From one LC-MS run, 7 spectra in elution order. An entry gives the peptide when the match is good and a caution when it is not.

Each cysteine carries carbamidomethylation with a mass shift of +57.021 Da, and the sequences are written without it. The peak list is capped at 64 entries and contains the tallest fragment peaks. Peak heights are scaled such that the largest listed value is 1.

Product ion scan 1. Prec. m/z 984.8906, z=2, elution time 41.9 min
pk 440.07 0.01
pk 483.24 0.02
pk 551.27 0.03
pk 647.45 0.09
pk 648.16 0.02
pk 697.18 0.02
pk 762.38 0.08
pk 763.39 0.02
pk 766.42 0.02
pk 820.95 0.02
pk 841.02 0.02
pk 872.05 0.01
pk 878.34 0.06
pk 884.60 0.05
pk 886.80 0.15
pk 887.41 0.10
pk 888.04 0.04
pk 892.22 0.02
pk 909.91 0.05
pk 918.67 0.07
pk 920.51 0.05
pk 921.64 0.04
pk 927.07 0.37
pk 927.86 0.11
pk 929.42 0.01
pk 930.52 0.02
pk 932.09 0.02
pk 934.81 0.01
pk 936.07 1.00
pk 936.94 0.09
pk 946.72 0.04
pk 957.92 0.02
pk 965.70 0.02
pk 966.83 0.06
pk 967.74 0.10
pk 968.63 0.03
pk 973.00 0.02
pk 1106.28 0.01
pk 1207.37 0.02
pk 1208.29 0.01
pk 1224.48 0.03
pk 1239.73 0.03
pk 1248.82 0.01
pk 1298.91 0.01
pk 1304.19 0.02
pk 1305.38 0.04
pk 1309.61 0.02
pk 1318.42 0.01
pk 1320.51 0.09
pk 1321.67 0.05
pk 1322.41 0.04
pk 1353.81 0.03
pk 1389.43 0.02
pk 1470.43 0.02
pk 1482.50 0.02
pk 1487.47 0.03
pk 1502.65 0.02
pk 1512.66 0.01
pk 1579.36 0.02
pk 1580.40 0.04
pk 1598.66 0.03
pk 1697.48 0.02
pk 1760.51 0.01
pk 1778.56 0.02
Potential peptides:
1. KGS[Phospho]ES[Phospho]PNSFLDQESQR (0.90)
Annotated peaks:
| m/z | ion |
|---|---|
| 551.27 | b5-H3PO4 |
| 647.45 | y5 |
| 648.16 | b6-H3PO4 |
| 936.07 | p-H3PO4^2+ |
| 1207.37 | b10 |
| 1208.29 | b10 M+1 |
| 1224.48 | b11-H3PO4 |
| 1305.38 | b11-NH3 |
| 1320.51 | y11 |
| 1321.67 | y11 M+1 |
| 1322.41 | b11 |
| 1487.47 | y12 |
| 1598.66 | y13-H2O |

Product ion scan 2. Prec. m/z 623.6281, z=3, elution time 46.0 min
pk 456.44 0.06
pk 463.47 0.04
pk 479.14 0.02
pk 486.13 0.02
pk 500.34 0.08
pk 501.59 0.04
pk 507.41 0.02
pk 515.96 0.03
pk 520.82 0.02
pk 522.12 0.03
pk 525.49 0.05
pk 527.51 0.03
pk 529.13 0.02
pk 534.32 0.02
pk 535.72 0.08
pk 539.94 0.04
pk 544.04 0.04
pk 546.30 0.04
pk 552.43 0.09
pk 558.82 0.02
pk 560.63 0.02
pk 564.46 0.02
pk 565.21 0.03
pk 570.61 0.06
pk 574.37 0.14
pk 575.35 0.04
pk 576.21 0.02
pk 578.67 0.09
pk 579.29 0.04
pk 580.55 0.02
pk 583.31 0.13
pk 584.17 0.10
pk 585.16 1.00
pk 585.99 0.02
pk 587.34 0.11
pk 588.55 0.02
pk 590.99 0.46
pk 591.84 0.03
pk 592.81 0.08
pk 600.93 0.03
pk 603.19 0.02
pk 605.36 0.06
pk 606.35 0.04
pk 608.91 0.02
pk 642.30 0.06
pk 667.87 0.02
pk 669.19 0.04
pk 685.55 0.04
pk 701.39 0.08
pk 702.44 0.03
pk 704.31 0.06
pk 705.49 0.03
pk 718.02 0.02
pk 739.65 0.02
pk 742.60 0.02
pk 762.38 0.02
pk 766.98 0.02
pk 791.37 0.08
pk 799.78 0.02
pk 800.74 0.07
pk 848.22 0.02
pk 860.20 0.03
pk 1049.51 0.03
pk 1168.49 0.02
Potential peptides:
1. RIPS[Phospho]AVSS[Phospho]PLNSPLDR (0.95)
Annotated peaks:
| m/z | ion |
|---|---|
| 456.44 | y8^2+ |
| 500.34 | y4 |
| 535.72 | b10-H3PO4^2+ |
| 539.94 | y9^2+ |
| 574.37 | y10-H2O^2+ |
| 583.31 | y10^2+ |
| 585.16 | b10^2+ |
| 587.34 | y5 |
| 590.99 | p-H3PO4^3+ |
| 592.81 | b11-H3PO4^2+ |
| 605.36 | b5 |
| 701.39 | y6 |
| 702.44 | y6 M+1 |
| 704.31 | b6 |
| 705.49 | b6 M+1 |
| 791.37 | b7 |

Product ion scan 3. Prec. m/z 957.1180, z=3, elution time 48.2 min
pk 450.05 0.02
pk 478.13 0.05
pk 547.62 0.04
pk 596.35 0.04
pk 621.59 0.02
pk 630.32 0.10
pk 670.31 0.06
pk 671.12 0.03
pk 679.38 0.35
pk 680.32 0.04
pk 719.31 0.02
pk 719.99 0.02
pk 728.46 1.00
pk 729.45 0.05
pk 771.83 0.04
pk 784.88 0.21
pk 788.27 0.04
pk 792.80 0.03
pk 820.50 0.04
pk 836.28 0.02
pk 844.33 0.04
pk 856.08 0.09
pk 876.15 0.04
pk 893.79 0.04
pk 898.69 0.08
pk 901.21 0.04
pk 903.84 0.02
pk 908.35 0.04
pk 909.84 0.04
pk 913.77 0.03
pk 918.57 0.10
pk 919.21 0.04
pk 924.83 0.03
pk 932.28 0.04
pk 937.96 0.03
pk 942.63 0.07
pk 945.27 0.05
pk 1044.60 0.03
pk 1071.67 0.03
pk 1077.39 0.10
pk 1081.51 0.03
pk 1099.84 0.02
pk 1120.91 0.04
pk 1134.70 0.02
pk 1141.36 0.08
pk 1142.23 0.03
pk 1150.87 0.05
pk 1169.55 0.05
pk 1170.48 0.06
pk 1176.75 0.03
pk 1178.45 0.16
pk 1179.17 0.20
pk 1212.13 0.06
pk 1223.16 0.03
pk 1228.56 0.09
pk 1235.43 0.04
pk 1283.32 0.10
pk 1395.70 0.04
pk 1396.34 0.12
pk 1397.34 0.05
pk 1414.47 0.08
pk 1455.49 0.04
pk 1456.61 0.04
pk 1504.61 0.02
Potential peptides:
1. EPTSVSDSENIAAIPS[Phospho]PVTS[Phospho]PVLSRR (0.75)
2. EPTSVSDSENIAAIPS[Phospho]PVTSPVLS[Phospho]RR (0.15)
3. EPTSVSDSENIAAIPS[Phospho]PVT[Phospho]SPVLSRR (0.10)
The site of the modification is ambiguous.
Annotated peaks (best match):
| m/z | ion |
|---|---|
| 630.32 | y5 |
| 679.38 | y12-H3PO4^2+ |
| 728.46 | y12^2+ |
| 784.88 | y13^2+ |
| 820.50 | y14^2+ |
| 856.08 | y15^2+ |
| 932.28 | b9 |
| 937.96 | b18^2+ |
| 1077.39 | y19^2+ |
| 1178.45 | y21^2+ |
| 1228.56 | y22^2+ |

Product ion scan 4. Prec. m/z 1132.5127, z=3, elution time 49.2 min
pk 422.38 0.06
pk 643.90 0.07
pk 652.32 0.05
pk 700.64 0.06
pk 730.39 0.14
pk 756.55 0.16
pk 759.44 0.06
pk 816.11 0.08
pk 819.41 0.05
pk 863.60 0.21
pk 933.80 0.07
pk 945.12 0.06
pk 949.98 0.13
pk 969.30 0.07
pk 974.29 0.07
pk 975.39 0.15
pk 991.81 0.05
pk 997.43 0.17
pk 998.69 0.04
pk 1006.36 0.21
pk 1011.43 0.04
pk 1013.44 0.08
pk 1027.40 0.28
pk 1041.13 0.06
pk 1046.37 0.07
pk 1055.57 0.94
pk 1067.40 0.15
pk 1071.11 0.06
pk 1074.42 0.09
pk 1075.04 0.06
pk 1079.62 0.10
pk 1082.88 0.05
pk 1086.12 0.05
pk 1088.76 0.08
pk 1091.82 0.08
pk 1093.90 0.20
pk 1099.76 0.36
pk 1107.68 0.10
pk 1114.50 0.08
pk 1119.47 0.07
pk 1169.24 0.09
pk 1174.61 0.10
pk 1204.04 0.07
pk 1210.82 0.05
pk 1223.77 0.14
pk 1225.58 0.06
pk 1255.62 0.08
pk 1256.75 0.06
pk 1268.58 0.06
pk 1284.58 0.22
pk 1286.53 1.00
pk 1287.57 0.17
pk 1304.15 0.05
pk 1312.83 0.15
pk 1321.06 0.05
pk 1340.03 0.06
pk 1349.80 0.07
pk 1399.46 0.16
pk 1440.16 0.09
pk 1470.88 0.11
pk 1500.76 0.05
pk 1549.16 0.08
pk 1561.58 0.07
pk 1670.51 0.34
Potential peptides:
1. GYES[Phospho]PTLSKDYEGYPASAIPDVQEEDTVVR (0.85)
Annotated peaks:
| m/z | ion |
|---|---|
| 643.90 | y11^2+ |
| 863.60 | y16^2+ |
| 945.12 | y17^2+ |
| 949.98 | b18-H3PO4^2+ |
| 975.39 | y8 |
| 1006.36 | b19-H3PO4^2+ |
| 1046.37 | b19-H2O^2+ |
| 1055.57 | b19^2+ |
| 1074.42 | y9 |
| 1099.76 | p-H3PO4^3+ |
| 1119.47 | y20^2+ |
| 1268.58 | y11-H2O |
| 1284.58 | y23^2+ |
| 1286.53 | y11 |
| 1287.57 | y11 M+1 |
| 1340.03 | b24^2+ |
| 1440.16 | y26^2+ |
| 1561.58 | b28^2+ |
| 1670.51 | b14 |

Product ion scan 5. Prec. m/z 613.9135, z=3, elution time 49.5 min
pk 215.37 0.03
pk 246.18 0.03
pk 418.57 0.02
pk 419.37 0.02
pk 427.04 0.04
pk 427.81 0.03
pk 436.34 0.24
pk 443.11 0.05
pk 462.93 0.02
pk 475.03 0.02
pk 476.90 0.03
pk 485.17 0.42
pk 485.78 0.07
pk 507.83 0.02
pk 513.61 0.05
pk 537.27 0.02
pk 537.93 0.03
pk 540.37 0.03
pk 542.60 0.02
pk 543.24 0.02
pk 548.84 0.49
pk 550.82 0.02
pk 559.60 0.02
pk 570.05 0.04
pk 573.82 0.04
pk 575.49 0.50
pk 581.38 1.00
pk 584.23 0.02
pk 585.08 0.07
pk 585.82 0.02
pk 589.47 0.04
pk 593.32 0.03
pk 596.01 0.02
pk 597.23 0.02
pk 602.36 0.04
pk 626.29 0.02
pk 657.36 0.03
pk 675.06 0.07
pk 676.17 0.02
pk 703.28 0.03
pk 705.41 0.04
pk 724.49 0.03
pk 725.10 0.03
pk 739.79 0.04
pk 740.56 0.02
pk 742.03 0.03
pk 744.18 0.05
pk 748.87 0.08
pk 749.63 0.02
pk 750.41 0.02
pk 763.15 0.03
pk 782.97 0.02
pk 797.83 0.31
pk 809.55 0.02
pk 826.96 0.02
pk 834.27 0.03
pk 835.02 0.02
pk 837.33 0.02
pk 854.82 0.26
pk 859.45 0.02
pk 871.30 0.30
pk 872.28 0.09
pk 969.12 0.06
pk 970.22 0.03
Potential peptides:
1. MNFVHIEPS[Phospho]FES[Phospho]SR (0.55)
2. MNFVHIEPS[Phospho]FESS[Phospho]R (0.40)
The site of the modification is ambiguous.
Annotated peaks (best match):
| m/z | ion |
|---|---|
| 246.18 | b2 |
| 436.34 | b7^2+ or y7-H3PO4^2+ |
| 485.17 | y7^2+ or b8^2+ |
| 581.38 | p-H3PO4^3+ |
| 657.36 | b11-H3PO4^2+ |
| 748.87 | y12-H3PO4^2+ |
| 797.83 | y12^2+ |
| 854.82 | y13^2+ |
| 871.30 | b7 |

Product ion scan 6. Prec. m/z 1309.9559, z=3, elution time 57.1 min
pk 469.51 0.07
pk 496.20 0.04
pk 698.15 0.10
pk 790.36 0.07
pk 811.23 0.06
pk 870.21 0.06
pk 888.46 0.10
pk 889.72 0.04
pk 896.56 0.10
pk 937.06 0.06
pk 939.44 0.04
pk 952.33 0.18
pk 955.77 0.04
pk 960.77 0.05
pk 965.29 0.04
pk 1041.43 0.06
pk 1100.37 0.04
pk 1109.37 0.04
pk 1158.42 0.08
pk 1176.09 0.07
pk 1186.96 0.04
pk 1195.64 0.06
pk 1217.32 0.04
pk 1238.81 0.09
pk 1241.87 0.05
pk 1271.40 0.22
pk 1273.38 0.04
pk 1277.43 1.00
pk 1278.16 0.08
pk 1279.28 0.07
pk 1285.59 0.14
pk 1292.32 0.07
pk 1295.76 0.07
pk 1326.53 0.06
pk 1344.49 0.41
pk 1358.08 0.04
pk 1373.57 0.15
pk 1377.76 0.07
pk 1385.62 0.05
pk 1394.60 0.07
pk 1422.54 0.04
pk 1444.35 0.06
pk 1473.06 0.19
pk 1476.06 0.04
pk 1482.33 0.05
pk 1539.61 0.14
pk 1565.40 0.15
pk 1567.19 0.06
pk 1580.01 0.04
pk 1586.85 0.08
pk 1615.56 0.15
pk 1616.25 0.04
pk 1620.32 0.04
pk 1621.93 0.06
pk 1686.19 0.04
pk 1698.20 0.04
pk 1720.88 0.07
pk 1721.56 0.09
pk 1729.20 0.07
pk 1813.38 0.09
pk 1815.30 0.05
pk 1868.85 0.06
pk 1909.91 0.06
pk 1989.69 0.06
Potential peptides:
1. LQDISELLATGVGLSDS[Phospho]EVEPDGEHNTTELPQAVAGR (0.70)
2. LQDISELLATGVGLS[Phospho]DSEVEPDGEHNTTELPQAVAGR (0.15)
The site of the modification is ambiguous.
Annotated peaks (best match):
| m/z | ion |
|---|---|
| 698.15 | y7 |
| 790.36 | y15^2+ |
| 896.56 | y17^2+ |
| 952.33 | y18-H2O^2+ or y18-NH3^2+ |
| 1041.43 | y10 |
| 1158.42 | y21^2+ |
| 1238.81 | y12-H2O |
| 1277.43 | p-H3PO4^3+ |
| 1295.76 | y25-H3PO4^2+ |
| 1344.49 | y25^2+ or b26-H3PO4^2+ |
| 1373.57 | y27-H3PO4^2+ |
| 1422.54 | y27^2+ |
| 1444.35 | b27^2+ |
| 1473.06 | y28^2+ |
| 1565.40 | y30^2+ |
| 1615.56 | b31-H3PO4^2+ or b30^2+ |
| 1621.93 | y31^2+ |
| 1686.19 | y32^2+ |
| 1720.88 | y33-H2O^2+ |
| 1813.38 | b34^2+ |
| 1909.91 | b19-H3PO4 |

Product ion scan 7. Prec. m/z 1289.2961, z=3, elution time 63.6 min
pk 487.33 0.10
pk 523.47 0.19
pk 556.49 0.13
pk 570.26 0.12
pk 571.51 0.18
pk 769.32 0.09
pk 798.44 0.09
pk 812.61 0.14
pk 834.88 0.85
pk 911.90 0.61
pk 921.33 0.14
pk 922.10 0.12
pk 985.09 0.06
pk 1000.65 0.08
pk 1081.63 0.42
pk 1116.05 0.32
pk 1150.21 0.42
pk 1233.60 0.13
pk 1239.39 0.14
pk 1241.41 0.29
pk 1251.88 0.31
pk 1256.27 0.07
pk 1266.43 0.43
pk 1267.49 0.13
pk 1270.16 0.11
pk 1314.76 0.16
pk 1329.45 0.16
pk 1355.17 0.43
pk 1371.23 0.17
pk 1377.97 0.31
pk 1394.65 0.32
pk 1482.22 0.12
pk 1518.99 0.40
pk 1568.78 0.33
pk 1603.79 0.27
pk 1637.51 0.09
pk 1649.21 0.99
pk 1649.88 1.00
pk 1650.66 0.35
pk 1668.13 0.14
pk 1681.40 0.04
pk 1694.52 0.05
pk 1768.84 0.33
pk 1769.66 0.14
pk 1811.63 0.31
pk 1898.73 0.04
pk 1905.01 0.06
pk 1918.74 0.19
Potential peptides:
1. [Gln->pyro-Glu]-QTRPVQSWLCDPDAMEQGDTPLTMLQSQVPNIVK (0.90)
Annotated peaks:
| m/z | ion |
|---|---|
| 570.26 | y5 |
| 834.88 | y15^2+ |
| 921.33 | y17^2+ |
| 985.09 | y18^2+ |
| 1150.21 | b20^2+ |
| 1239.39 | b10 |
| 1371.23 | b24^2+ |
| 1394.65 | y25^2+ |
| 1637.51 | b14 |
| 1649.21 | b29^2+ |
| 1768.84 | b15 |
| 1769.66 | b15 M+1 |

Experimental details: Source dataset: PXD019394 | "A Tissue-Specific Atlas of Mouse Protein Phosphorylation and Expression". Organism: Mus musculus. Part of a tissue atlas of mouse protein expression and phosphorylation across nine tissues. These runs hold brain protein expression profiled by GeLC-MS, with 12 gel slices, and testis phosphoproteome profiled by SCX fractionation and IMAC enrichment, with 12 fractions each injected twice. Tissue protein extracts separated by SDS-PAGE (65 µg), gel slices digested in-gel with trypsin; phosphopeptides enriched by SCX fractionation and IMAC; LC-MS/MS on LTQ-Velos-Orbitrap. Sample details: run type: fraction series; material: testis; extract: phosphopeptides, SCX-IMAC enrichment; fraction: 5. For digestion, trypsin was used. Acquired with CID fragmentation. Expect fragment mass errors of up to 0.5 m/z.